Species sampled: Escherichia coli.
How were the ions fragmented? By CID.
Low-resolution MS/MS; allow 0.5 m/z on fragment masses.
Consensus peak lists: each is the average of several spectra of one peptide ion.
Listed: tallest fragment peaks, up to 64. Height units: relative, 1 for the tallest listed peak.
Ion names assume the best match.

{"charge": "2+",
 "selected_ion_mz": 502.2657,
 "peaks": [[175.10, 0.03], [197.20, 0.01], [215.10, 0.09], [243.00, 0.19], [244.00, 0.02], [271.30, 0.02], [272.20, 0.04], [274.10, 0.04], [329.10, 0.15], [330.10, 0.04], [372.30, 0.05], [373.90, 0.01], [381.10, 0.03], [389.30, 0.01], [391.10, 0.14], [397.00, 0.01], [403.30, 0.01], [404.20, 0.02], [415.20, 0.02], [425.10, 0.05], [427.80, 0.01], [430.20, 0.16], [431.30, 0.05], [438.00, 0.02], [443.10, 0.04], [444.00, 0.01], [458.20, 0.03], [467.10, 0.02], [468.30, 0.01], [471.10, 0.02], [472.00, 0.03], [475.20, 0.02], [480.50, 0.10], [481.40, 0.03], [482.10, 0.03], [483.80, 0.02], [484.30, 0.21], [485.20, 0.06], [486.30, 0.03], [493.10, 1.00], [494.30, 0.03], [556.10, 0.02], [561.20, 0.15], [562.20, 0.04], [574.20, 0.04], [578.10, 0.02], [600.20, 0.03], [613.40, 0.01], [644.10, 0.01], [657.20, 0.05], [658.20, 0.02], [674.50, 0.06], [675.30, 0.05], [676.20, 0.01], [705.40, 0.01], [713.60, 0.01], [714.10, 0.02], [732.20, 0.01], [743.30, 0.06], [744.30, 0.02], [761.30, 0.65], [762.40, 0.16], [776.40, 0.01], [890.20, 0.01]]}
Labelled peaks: 175.10 y(1), 329.10 y(3), 430.20 y(4), 561.20 y(5), 761.30 y(7), 381.10 y(7)++, 243.00 b(2), 330.10 b(3), 443.10 b(4), 574.20 b(5), 675.30 b(6), 743.30 y(7)-H2O, 425.10 b(4)-H2O, 215.10 a(2), 493.10 precursor-H2O++, 431.30 y(4) isotope, 444.00 b(4) isotope, 562.20 y(5) isotope, 676.20 b(6) isotope, 762.40 y(7) isotope
Best candidate: LESLMTGPR
Match confidence: secure, 99%
Not ruled out: n/a
PTMs: none
Molecular formula: C42H74N12O14S
Calculated monoisotopic mass: 1002.5168 Da
Explained intensity: 68%
Source protein: (4S)-4-hydroxy-5-phosphonooxypentane-2,3-dione isomerase (lsrG, P64461)
Location: 78-86
Order not shown by the fragments: L1-E2, G7-P8